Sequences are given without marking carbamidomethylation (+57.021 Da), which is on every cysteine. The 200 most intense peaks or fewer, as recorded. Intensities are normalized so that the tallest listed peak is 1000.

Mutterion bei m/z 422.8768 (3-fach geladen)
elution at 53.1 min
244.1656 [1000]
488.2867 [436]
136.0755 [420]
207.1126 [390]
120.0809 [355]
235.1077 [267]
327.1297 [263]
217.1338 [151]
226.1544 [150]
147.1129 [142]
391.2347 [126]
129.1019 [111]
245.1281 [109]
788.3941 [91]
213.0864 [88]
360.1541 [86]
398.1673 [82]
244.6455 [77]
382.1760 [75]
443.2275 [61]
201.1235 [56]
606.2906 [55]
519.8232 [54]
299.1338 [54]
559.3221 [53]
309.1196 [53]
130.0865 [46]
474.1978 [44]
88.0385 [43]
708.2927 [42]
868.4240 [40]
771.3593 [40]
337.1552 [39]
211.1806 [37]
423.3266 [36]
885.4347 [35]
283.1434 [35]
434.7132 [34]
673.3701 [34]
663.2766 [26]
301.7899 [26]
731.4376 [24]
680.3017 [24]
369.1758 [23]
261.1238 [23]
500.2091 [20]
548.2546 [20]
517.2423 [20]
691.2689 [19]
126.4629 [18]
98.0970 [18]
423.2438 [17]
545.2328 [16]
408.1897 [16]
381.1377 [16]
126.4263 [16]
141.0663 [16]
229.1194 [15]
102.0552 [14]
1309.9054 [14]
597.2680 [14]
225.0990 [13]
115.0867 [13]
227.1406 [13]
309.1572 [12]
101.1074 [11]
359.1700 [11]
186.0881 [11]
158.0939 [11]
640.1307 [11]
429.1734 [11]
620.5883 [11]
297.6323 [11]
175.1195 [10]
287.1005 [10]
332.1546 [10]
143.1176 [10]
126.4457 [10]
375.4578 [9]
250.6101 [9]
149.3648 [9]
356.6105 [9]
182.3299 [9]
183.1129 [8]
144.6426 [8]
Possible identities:
#1 AYFPDNAPFPK, firm
Theoretical neutral mass: 1265.6081 Da
Cleavages seen: 9 of 10
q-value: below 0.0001
Species: Sordaria macrospora
Peak labels:
Imm-D	88.0385
Imm-K	101.1074
Imm-F	120.0809
y1-H2O+	129.1019
y1-NH3+	130.0865
Imm-Y	136.0755
y1+	147.1129
internal NA-CO	158.0939
internal NA	186.0881
a2+	207.1126
internal PD	213.0864
internal FP-CO	217.1338
y2-H2O+	226.1544
y2-NH3+	227.1406
b2+	235.1077
y2+	244.1656
y4++	244.6455
internal FP	245.1281
internal PDN	327.1297
internal FPD	360.1541
b3+	382.1760
y3+	391.2347
internal PDNA	398.1673
internal YFP	408.1897
y8-NH3++	434.7132
y8++	443.2275
internal FPDN	474.1978
y4+	488.2867
y5+	559.3221
y6+	673.3701
a6+	680.3017
b6-NH3+	691.2689
b6+	708.2927
y7-NH3+	771.3593
y7+	788.3941
y8-NH3+	868.4240

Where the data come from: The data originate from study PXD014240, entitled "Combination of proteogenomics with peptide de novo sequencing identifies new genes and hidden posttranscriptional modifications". The specimen is from Sordaria macrospora. Experimental condition: strain: R19027 (wild type); genotype: wild type; genome: PRJNA391581; material: mycelium; time: 7 days; medium: BMM liquid medium; method: trypsin digestion, pH 8. The proteins were cleaved with trypsin.